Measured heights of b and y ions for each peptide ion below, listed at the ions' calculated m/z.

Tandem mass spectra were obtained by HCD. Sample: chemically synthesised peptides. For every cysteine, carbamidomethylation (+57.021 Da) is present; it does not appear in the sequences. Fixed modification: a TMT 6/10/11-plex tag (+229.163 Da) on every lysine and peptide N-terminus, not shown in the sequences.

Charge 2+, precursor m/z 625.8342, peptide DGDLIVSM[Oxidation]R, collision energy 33
<peaks>
175.119  44 <y1>
345.197  31 <b1>
402.219  2 <b2>
409.186  2 <y3>
508.255  2 <y4>
517.246  100 <b3>
630.330  50 <b4>
734.423  18 <y6>
743.414  73 <b5>
842.482  85 <b6>
906.471  8 <y8>
929.514  23 <b7>
1076.550  5 <b8>
</peaks>

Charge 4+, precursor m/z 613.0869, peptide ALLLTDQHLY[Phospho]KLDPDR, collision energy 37
<peaks>
175.119  36 <y1>
301.207  8 <b1>
387.199  100 <y3>
414.291  21 <b2>
486.787  4 <y6++>
489.252  16 <y9+++>
502.226  2 <y4>
527.375  36 <b3>
531.938  2 <y10+++>
561.329  9 <b8++>
570.280  2 <y11+++>
608.302  14 <y7++>
612.346  3 <b11+++>
615.310  2 <y5>
617.871  2 <b9++>
640.460  20 <b4>
641.657  1 <y13+++>
650.041  2 <b12+++>
664.844  24 <y8++>
688.383  30 <b13+++>
733.374  8 <y9++>
739.386  2 <b10++>
741.507  6 <b5>
759.076  5 <b15+++>
854.917  2 <y11++>
856.534  29 <b6>
905.440  2 <y12++>
961.982  1 <y13++>
984.593  12 <b7>
</peaks>

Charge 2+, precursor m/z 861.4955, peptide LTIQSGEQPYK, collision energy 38
<peaks>
343.254  54 <b1>
376.276  51 <y1>
444.302  69 <b2>
557.386  33 <b3>
636.392  100 <y3>
685.445  29 <b4>
764.450  11 <y4>
772.477  12 <b5>
829.498  10 <b6>
893.493  4 <y5>
950.514  13 <y6>
958.541  23 <b7>
1037.547  19 <y7>
1086.599  25 <b8>
1165.605  11 <y8>
1183.652  1 <b9>
1278.689  5 <y9>
1346.715  3 <b10>
1379.737  7 <y10>
</peaks>

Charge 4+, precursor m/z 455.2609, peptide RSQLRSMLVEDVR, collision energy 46
<peaks>
175.119  42 <y1>
193.639  3 <b1++>
274.187  100 <y2>
290.854  8 <b5+++>
301.185  2 <b3++>
319.865  7 <b6+++>
357.727  2 <b4++>
363.545  5 <b7+++>
389.214  5 <y3>
401.239  4 <b8+++>
434.262  2 <b9+++>
435.777  3 <b5++>
473.303  2 <b2>
479.293  3 <b6++>
515.619  1 <b11+++>
518.257  7 <y4>
544.813  8 <b7++>
601.362  6 <b3>
617.325  5 <y5>
650.890  1 <b9++>
714.446  1 <b4>
730.409  1 <y6>
</peaks>

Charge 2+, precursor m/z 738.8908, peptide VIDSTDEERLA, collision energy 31
<peaks>
203.139  10 <y2>
329.239  76 <b1>
359.240  31 <y3>
442.323  29 <b2>
488.283  70 <y4>
557.350  100 <b3>
617.325  79 <y5>
637.825  59 <b9++>
644.382  11 <b4>
694.367  18 <b10++>
732.352  4 <y6>
745.429  13 <b5>
833.400  3 <y7>
860.456  66 <b6>
920.432  62 <y8>
989.499  32 <b7>
1035.459  14 <y9>
1118.542  13 <b8>
1148.543  29 <y10>
</peaks>

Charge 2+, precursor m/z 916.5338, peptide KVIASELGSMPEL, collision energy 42
<peaks>
132.102  5 <y1>
261.145  7 <y2>
358.197  44 <y3>
489.238  2 <y4>
543.850  100 <b6++>
587.428  67 <b1>
600.392  30 <b7++>
628.903  37 <b8++>
672.419  6 <b9++>
686.497  39 <b2>
799.581  26 <b3>
870.618  16 <b4>
957.650  12 <b5>
1086.692  22 <b6>
1199.776  5 <b7>
1256.798  6 <b8>
1343.830  3 <b9>
</peaks>

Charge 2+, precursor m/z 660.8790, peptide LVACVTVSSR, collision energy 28
<peaks>
175.119  43 <y1>
262.151  7 <y2>
343.254  100 <b1>
349.183  8 <y3>
442.323  60 <b2>
448.251  5 <y4>
513.360  23 <b3>
549.299  8 <y5>
648.367  9 <y6>
673.390  19 <b4>
772.459  16 <b5>
808.398  13 <y7>
873.507  16 <b6>
879.435  33 <y8>
972.575  12 <b7>
978.504  46 <y9>
1146.639  4 <b9>
</peaks>

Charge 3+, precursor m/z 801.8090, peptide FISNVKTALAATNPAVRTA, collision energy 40
<peaks>
347.204  20 <y3>
377.239  97 <b1>
490.323  63 <b2>
574.366  49 <b6++>
577.355  21 <b3>
614.362  55 <y6>
624.889  46 <b7++>
660.408  100 <b8++>
691.398  55 <b4>
716.950  58 <b9++>
728.405  17 <y7>
752.469  45 <b10++>
787.987  55 <b11++>
790.466  38 <b5>
807.480  17 <y14++>
838.511  28 <b12++>
895.532  45 <b13++>
900.490  39 <y9>
957.552  38 <y17++>
971.527  55 <y10>
1014.094  20 <y18++>
1084.611  37 <y11>
1155.648  27 <y12>
1256.696  24 <y13>
</peaks>

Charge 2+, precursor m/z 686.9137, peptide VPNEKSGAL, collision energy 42
<peaks>
132.102  2 <y1>
203.139  1 <y2>
329.239  100 <b1>
426.291  1 <b2>
513.821  3 <b5++>
522.798  3 <y8++>
540.334  3 <b3>
557.337  3 <b6++>
585.848  6 <b7++>
621.366  4 <b8++>
669.377  7 <b4>
704.450  19 <y5>
833.493  10 <y6>
947.536  10 <y7>
1044.589  77 <y8>
</peaks>

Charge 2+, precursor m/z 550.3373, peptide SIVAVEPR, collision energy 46
<peaks>
175.119  58 <y1>
272.172  100 <y2>
317.202  37 <b1>
401.214  1 <y3>
430.286  40 <b2>
500.283  3 <y4>
529.355  51 <b3>
571.320  4 <y5>
600.392  66 <b4>
670.388  6 <y6>
699.460  12 <b5>
783.472  3 <y7>
828.503  4 <b6>
</peaks>

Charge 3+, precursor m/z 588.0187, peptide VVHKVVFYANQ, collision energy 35
<peaks>
147.076  29 <y1>
261.119  16 <y2>
283.187  11 <b3++>
329.239  12 <b1>
332.156  2 <y3>
428.307  12 <b2>
461.816  48 <b4++>
495.220  1 <y4>
511.350  64 <b5++>
560.884  100 <b6++>
565.366  5 <b3>
634.418  98 <b7++>
715.950  48 <b8++>
751.468  22 <b9++>
808.490  19 <b10++>
</peaks>

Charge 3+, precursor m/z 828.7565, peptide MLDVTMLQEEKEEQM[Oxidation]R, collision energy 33
<peaks>
175.119  40 <y1>
361.211  60 <b1>
474.295  20 <b2>
589.322  100 <b3>
688.390  20 <b4>
789.438  60 <b5>
888.986  20 <b11++>
920.478  40 <b6>
953.507  20 <b12++>
1018.028  40 <b13++>
</peaks>

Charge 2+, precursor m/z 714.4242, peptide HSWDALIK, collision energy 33
<peaks>
367.229  90 <b1>
376.276  97 <y1>
378.187  3 <b4++>
413.706  4 <b5++>
454.261  44 <b2>
489.360  44 <y2>
602.444  23 <y3>
640.340  12 <b3>
673.481  100 <y4>
755.367  87 <b4>
788.508  31 <y5>
826.405  26 <b5>
939.489  35 <b6>
974.587  27 <y6>
1052.573  22 <b7>
1061.619  49 <y7>
</peaks>